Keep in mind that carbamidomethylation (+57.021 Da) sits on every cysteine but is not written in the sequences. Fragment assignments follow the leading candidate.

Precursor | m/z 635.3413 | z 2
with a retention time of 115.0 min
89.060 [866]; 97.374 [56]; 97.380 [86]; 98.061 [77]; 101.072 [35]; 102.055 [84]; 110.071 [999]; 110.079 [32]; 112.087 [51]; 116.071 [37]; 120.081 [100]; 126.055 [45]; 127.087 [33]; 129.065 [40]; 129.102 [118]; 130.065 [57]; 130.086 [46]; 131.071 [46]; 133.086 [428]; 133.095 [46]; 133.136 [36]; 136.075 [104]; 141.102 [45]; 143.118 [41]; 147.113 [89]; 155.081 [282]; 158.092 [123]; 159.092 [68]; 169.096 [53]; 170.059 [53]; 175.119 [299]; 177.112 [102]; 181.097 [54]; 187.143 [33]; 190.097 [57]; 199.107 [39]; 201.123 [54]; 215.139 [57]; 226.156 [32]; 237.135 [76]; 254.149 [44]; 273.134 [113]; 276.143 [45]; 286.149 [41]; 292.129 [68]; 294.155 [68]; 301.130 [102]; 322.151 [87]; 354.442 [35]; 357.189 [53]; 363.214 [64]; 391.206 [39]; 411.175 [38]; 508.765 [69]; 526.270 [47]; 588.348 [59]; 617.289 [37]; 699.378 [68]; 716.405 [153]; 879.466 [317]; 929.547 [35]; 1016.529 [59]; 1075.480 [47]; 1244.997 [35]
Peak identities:
m/z 175.119: y1
m/z 588.348: y6
m/z 716.405: y7
m/z 879.466: y8
m/z 1016.529: y9
m/z 508.765: y9^2
m/z 155.081: b2
m/z 254.149: b3
m/z 391.206: b4
m/z 158.092: y1-NH3
m/z 286.149: y3-NH3
m/z 357.189: y4-NH3
m/z 699.378: y7-NH3
m/z 127.087: a2
m/z 226.156: a3
m/z 363.214: a4
m/z 129.065: internal AG
m/z 187.143: internal TL-CO
m/z 215.139: internal TL
m/z 237.135: internal VH
m/z 273.134: internal HY-CO
m/z 292.129: internal YQ
m/z 294.155: internal GVH
m/z 301.130: internal HY
m/z 101.072: imm Q
m/z 110.071: imm H
m/z 112.087: imm R-NH3
m/z 136.075: imm Y
Proposed peptide: PGVHYQTLAGAR (prob. 0.99)
Mods: none | Precursor error: +4.3 ppm | Matched intensity: 52% | Cleavages seen: 6 of 11 | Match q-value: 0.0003 | From protein: Subtilase-like serine protease (VLE, A9ZNH0) | Position in protein: 1016-1027 | Precursor neutral mass: 1268.668 Da | Peptide ends: one end was not made by the enzyme

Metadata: organism=Chlamydomonas reinhardtii. Recorded for this sample: strain: M32; genotype: wild type; material: isolated cilia. Protein digestion was performed with trypsin. Precursors were fragmented using HCD; instrument: Q Exactive HF.